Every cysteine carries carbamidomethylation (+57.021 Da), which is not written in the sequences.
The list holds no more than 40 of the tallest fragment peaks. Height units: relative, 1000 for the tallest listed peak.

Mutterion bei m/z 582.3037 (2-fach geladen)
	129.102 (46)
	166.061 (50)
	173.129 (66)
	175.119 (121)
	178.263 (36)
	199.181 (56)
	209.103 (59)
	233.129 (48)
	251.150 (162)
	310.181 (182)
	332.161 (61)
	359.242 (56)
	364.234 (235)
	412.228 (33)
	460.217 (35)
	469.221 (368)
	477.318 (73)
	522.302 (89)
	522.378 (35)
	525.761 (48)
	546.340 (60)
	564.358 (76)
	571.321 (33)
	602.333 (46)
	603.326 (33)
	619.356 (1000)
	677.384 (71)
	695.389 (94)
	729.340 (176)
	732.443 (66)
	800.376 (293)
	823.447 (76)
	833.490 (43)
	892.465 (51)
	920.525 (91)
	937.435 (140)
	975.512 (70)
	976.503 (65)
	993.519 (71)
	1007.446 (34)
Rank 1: ILHAFEMFR
Conf.: secure, 99%
Modified residues: none
Calculated mass: 1162.5957 Da
Precursor error: -2.5 ppm
Bonds covered: 5 of 8
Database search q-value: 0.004
Source protein: Meprin A subunit alpha (Mep1a, P28825)
Position in protein: 94-102
Species: Mus musculus
Measured neutral mass: 1162.593 Da
Specificity: one end was not made by the enzyme
Order not fixed by the main ion series: F5-F8
Peak labels: y_1 (175.119) | a_2 (199.181) | b_3 (364.234) | y_7-H2O 2+ (460.217) | y_7 2+ (469.221) | y_8 2+ (525.761) | y_5 (729.340) | y_6 (800.376) | y_7 (937.435)

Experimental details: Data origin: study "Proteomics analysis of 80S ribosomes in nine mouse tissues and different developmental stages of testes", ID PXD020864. The biological source of the sample is Mus musculus. Sample details: material: kidney; time: adult; extract: 80S ribosome (monosome) proteins. Peptides were generated by digestion with trypsin. The fragmentation method was HCD, and the measurements were made on Orbitrap Fusion Lumos.